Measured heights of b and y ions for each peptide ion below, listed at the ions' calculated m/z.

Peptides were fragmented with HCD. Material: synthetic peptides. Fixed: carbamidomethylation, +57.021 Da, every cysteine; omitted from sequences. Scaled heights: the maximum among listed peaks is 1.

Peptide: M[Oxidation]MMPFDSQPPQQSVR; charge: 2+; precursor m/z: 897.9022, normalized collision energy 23
<pre>
[175.119, 0.057] y1
[279.083, 0.317] b2
[361.219, 0.036] y3
[410.124, 0.502] b3
[693.344, 0.340] y12 2+
[758.864, 0.181] y13 2+
[769.272, 0.033] b6
[811.442, 1.000] y7
[939.501, 0.043] y8
[984.362, 0.363] b8
[1026.533, 0.051] y9
[1141.560, 0.051] y10
[1385.681, 0.403] y12
</pre>

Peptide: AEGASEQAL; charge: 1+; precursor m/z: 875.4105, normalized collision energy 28
<pre>
[132.102, 0.121] y1
[201.087, 0.143] b2
[203.139, 0.094] y2
[258.108, 0.580] b3
[329.146, 0.555] b4
[331.198, 0.438] y3
[416.178, 0.792] b5
[460.240, 0.126] y4
[545.220, 0.529] b6
[547.272, 0.140] y5
[618.309, 0.031] y6
[673.279, 0.901] b7
[675.331, 0.186] y7
[744.316, 1.000] b8
[804.373, 0.030] y8
</pre>

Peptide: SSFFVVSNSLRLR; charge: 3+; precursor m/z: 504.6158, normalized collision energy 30
<pre>
[175.071, 0.093] b2
[175.119, 0.144] y1
[288.203, 0.039] y2
[322.140, 0.038] b3
[379.735, 0.041] y6 2+
[423.251, 0.214] y7 2+
[469.208, 0.025] b4
[472.785, 0.523] y8 2+
[522.320, 0.873] y9 2+
[595.854, 1.000] y10 2+
[669.388, 0.586] y11 2+
[712.904, 0.076] y12 2+
[845.495, 0.025] y7
</pre>

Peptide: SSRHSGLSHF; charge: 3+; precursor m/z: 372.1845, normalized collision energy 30
<pre>
[166.086, 1.000] y1
[175.071, 0.076] b2
[234.619, 0.583] b4 2+
[278.135, 0.266] b5 2+
[303.145, 0.860] y2
[306.646, 0.499] b6 2+
[331.172, 0.865] b3
[363.188, 0.386] b7 2+
[390.177, 0.527] y3
[406.704, 0.371] b8 2+
[468.231, 0.572] b4
[475.234, 0.093] b9 2+
[503.261, 0.159] y4
[514.257, 0.171] y9 2+
[555.263, 0.097] b5
[560.283, 0.418] y5
[612.285, 0.541] b6
[647.315, 0.195] y6
[725.369, 0.464] b7
[812.401, 0.266] b8
</pre>

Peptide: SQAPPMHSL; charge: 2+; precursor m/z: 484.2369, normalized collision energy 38
<pre>
[110.071, 0.226] immonium H
[132.102, 0.020] y1
[216.098, 1.000] b2
[219.134, 0.036] y2
[287.135, 0.137] b3
[292.647, 0.010] y5 2+
[341.173, 0.076] y6 2+
[356.193, 0.356] y3
[487.233, 0.052] y4
[584.286, 0.292] y5
[681.339, 0.721] y6
[752.376, 0.067] y7
</pre>

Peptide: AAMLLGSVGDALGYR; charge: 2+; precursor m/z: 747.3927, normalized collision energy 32
<pre>
[143.081, 0.022] b2
[175.119, 0.059] y1
[274.122, 0.479] b3
[338.182, 0.026] y2
[387.206, 0.273] b4
[395.204, 0.072] y3
[500.290, 0.049] b5
[508.288, 0.034] y4
[554.293, 0.009] y11 2+
[557.312, 0.017] b6
[579.325, 0.223] y5
[610.835, 0.004] y12 2+
[676.356, 0.006] y13 2+
[694.352, 0.055] y6
[751.373, 0.360] y7
[850.442, 0.131] y8
[915.460, 0.004] b10
[937.474, 0.191] y9
[994.495, 1.000] y10
[1107.579, 0.405] y11
[1220.663, 0.075] y12
[1351.704, 0.008] y13
</pre>

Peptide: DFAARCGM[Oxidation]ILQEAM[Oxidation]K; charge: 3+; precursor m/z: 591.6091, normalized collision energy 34
<pre>
[147.113, 0.801] y1
[263.103, 1.000] b2
[294.148, 0.363] y2
[365.185, 0.507] y3
[463.186, 0.370] b8 2+
[494.228, 0.182] y4
[622.286, 0.414] y5
[720.344, 0.192] y12 2+
[735.371, 0.504] y6
[755.862, 0.806] y13 2+
[778.330, 0.128] b7
[925.365, 0.498] b8
[1038.450, 0.196] b9
</pre>

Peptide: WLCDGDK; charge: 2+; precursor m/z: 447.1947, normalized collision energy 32
<pre>
[147.113, 0.382] y1
[262.140, 0.134] y2
[300.171, 0.082] b2
[319.161, 0.721] y3
[434.188, 0.821] y4
[594.219, 1.000] y5
[707.303, 0.719] y6
</pre>

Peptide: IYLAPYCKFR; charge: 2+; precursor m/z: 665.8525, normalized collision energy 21
<pre>
[175.119, 0.026] y1
[277.155, 0.421] b2
[322.187, 0.024] y2
[390.239, 0.428] b3
[435.718, 0.138] y6 2+
[461.276, 0.256] b4
[471.237, 0.206] y7 2+
[527.779, 0.522] y8 2+
[609.310, 0.252] y9 2+
[610.313, 0.026] y4
[773.376, 0.013] y5
[870.429, 1.000] y6
[941.466, 0.378] y7
[1054.550, 0.306] y8
[1156.586, 0.014] b9
[1217.614, 0.012] y9
</pre>